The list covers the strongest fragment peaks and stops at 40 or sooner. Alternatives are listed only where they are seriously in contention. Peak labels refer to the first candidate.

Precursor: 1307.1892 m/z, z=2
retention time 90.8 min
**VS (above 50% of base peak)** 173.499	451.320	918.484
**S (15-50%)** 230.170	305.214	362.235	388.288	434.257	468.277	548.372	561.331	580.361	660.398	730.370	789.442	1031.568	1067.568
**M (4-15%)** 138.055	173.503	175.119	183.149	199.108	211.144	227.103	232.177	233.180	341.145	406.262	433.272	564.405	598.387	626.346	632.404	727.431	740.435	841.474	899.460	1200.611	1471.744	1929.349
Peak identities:
- 199.108: internal EP-CO
- 227.103: internal EP
- 305.214: cleaved tag
- 341.145: internal PEN
- 362.235: b1
- 433.272: b2
- 451.320: y1
- 561.331: b3
- 580.361: y2
- 632.404: a4
- 660.398: b4
- 727.431: y3
- 789.442: b5
- 841.474: y4
- 918.484: b6
- 1031.568: b7
- 1067.568: y6
- 1200.611: b8-NH3
Possible identities:
1) [TMTpro]-GAQVEEIWSLEPENFEK[TMTpro], probability 0.99
Modifications: a TMTpro tag on the N-terminus and a TMTpro tag on K17 | Mass error: +0.7 ppm | Protein: Ubiquitin carboxyl-terminal hydrolase (Uchl5, A0ABK0LGX9) | Location: 6-22 | Species: Rattus norvegicus | Residues whose order the peaks leave open: W8-E11, P12-E13

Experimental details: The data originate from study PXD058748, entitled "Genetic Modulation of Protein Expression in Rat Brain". The sample is from Rattus norvegicus. The sample: material: whole brain. The proteins were cleaved with trypsin. Fragmentation was carried out by HCD, with Orbitrap Fusion as the instrument.